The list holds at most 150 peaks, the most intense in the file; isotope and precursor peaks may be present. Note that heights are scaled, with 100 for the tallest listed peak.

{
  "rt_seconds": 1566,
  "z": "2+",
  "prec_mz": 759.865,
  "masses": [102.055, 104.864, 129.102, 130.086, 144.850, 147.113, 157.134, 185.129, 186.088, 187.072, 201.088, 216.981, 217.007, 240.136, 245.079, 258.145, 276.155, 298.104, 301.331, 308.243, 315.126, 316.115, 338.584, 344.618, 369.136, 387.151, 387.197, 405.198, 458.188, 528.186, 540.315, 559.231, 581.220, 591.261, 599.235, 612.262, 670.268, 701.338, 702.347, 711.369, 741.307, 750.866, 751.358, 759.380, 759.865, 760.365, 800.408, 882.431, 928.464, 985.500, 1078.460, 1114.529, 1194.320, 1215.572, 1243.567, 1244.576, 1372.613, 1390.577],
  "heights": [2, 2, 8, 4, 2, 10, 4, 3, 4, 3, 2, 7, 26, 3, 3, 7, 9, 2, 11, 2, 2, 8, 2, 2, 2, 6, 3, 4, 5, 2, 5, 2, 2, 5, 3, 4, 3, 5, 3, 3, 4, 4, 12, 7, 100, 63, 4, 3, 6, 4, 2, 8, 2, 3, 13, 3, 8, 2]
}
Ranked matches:
1) GQVRMEVQGEEEK 0.99
Modifications: none
Theoretical neutral mass: 1517.7144 Da
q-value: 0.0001
Order not fixed by the main ion series: G1-Q2, V3-R4, M5-E6, G9-E10
Peak annotations:
- y1+, 147.11
- y2+, 276.16
- y3+, 405.20
- y5+, 591.26
- y9+, 1078.46
- b2+, 186.09
- b6+, 701.34
- b7+, 800.41
- b8+, 928.46
- b10+, 1114.53
- b11+, 1243.57
- b12+, 1372.61
- y1-H2O+, 129.10
- y1-NH3+, 130.09
- y2-H2O+, 258.15
- a11+, 1215.57
- parent-H2O++, 750.87
- parent-NH3++, 751.36
- parent++, 759.87
- int. GE, 187.07
- int. GEE-H2O, 298.10
- int. GEE, 316.12
- imm. E, 102.06
- b6+ isotope, 702.35
- parent++ isotope, 760.37
- b11+ isotope, 1244.58

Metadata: The sample originates from Mus musculus. Sample details: strain: C57BL/10J; extract: SDS lysate, MED FASP LysC and trypsin digest. Cleaved with trypsin. Data were collected with HCD fragmentation on Q Exactive HF.